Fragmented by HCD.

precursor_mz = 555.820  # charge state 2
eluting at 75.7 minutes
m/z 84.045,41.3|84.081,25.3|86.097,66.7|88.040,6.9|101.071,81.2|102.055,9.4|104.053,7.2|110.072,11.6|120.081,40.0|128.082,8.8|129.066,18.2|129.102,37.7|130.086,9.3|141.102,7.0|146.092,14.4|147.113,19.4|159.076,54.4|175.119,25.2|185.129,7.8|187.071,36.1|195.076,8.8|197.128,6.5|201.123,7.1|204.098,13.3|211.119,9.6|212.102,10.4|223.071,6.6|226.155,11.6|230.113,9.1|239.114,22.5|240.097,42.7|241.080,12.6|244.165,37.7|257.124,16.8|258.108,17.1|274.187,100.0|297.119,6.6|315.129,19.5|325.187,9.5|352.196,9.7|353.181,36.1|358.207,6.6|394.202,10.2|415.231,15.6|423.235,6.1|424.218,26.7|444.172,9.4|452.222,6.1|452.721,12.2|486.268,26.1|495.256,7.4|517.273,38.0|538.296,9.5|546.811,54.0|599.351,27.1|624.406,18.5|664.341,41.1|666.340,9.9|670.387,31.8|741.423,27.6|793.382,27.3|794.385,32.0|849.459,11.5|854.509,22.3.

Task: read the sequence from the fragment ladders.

The precursor's neutral mass is 1109.625 Da, given m/z 555.820 and charge 2+.

Take water plus a proton (19.018) as the start and read the y series from the C-terminus:
y1 147.113: +128.095 = K
y2 244.165: +97.052 = P
y3 358.207: +114.042 = N
y4 415.231: +57.024 = G
y5 486.268: +71.037 = A
y6 599.351: +113.083 = L/I
y7 670.387: +71.036 = A
y8 741.423: +71.036 = A
y9 854.509: +113.086 = L/I
From the last y ion to the intact peptide (MH+): 256.12 = a mass that would fit Q + Q

Putting the steps together: <256.12>LAALAGNPK. This is not a full sequence. L is written for L/I.

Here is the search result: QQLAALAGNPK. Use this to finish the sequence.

QQ accounts for the 256.12 gap (calc. 256.117).
Calculated mass 1109.619 Da; observed 1109.625 Da.

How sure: 99%
Peak labels: {"101.071": "a1", "86.097": "L/I immonium", "546.811": "p-H2O²⁺", "240.097": "b2-NH3", "84.045": "Q-NH3 immonium", "129.102": "y1-H2O", "244.165": "y2", "353.181": "b3-NH3", "670.387": "y7", "741.423": "y8", "599.351": "y6", "424.218": "b4-NH3", "486.268": "y5", "84.081": "K-NH3 immonium", "239.114": "b2-H2O", "854.509": "y9", "147.113": "y1", "129.066": "AG internal", "257.124": "b2", "415.231": "y4", "226.155": "y2-H2O", "849.459": "b9-H2O", "212.102": "NP internal", "352.196": "b3-H2O", "130.086": "y1-NH3", "185.129": "LA internal", "495.256": "b5-NH3", "358.207": "y3", "423.235": "b4-H2O"}